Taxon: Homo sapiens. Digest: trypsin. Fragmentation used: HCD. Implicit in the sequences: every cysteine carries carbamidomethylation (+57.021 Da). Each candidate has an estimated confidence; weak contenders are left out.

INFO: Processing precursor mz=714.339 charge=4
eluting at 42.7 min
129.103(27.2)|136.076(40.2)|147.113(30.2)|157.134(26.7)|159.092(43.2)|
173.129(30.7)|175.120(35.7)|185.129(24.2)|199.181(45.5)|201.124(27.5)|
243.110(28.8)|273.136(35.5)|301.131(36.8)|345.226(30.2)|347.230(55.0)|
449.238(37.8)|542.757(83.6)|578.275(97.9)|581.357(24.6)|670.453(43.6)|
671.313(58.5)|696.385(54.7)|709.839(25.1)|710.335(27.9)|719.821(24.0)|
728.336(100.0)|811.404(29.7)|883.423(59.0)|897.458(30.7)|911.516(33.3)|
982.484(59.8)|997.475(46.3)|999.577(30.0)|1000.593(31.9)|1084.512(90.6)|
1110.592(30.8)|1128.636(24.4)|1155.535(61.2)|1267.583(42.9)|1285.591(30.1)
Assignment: LLSTHSDEVTDSINWASGEDDHVVAR isolated at M+1 (probable)
Modified residues: none; Chemical formula: C120H185N35O46; Protein: Peroxisomal membrane protein PEX13 (PEX13, Q92968); Observed mass: 2853.327 Da (M+1 peak); Residues whose order the peaks leave open: L1-E8, T10-S12, G18-E19, H22-V23, V24-A25
Annotation: 159.09: W immonium; 173.13: int LS-CO; 175.12: y1; 199.18: a2; 201.12: int LS; 273.14: int NW-CO; 301.13: int NW; 345.23: y3; 542.76: y10++; 578.28: y11++; 581.36: y5; 671.31: y12++; 696.39: y6; 709.84: prec-NH3++++; 719.82: y13-NH3++; 728.34: y13++; 811.40: y7; 883.42: b8; 982.48: b9; 997.48: y9; 1084.51: y10; 1155.54: y11; 1267.58: b12-H2O; 1285.59: b12